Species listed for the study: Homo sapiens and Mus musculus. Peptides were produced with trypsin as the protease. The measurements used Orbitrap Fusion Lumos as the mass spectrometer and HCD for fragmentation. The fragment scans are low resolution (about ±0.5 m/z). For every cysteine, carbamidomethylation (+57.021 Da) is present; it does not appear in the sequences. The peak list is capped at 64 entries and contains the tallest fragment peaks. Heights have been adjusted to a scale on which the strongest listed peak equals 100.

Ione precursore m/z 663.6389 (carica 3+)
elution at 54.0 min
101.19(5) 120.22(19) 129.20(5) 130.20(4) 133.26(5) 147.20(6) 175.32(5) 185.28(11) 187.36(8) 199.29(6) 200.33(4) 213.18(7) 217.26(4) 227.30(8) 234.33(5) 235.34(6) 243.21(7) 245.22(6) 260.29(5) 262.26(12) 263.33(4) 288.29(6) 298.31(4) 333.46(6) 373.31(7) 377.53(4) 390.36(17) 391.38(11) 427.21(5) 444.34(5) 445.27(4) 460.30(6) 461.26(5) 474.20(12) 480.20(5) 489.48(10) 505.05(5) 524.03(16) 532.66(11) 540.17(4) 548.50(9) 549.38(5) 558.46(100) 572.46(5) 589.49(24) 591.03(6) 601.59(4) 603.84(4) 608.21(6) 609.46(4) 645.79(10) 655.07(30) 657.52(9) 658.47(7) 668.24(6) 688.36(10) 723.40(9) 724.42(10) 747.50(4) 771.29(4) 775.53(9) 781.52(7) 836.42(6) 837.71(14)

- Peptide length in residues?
  Residues: 17.

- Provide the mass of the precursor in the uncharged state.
  1987.895 Da, i.e. (m/z − 1.00728) × 3.

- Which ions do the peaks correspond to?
  175.32	y(1) +R
288.29	y(2) +I
474.20	y(4) +GE
589.49	y(5) +D
688.36	y(6) +V
775.53	y(7) +S
548.50	y(9)^2+ +CC
668.24	b(6)
781.52	b(7) +L

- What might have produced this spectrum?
  MDGHVQLICCSVDGEIR
Conf.: very strong